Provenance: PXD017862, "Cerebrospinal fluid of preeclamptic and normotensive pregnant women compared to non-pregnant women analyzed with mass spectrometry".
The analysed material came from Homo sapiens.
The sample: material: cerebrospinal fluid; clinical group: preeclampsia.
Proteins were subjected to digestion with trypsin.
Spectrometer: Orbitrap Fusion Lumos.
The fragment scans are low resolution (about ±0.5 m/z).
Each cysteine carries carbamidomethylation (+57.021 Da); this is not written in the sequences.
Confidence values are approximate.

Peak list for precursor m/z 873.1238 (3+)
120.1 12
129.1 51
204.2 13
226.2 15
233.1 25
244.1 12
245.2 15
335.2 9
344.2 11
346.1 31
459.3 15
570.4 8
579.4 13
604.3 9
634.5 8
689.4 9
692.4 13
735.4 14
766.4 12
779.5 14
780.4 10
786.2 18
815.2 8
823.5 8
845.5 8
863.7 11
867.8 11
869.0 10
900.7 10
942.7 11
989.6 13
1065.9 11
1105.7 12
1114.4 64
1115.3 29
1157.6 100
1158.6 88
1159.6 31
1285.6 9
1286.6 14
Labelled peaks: {"204.2": "y2", "335.2": "y3", "692.4": "y6", "779.5": "y7", "1065.9": "y18^2", "1114.4": "y19^2", "786.2": "y20^3", "634.5": "b5", "129.1": "y1-H2O", "245.2": "b2-NH3", "459.3": "a4", "244.1": "b2-H2O or b4^2", "1105.7": "y10-NH3 or y19-H2O^2", "120.1": "imm(F)"}
Best candidate: FNKPFVFLMIEQ(deam)NTKSPLFMGK
Match probability: 0.50
Alternative assignments: FNKPFVFLMIEQN(deam)TKSPLFMGK, 0.25
The site of the modification is ambiguous.
Measured neutral mass: 2616.350 Da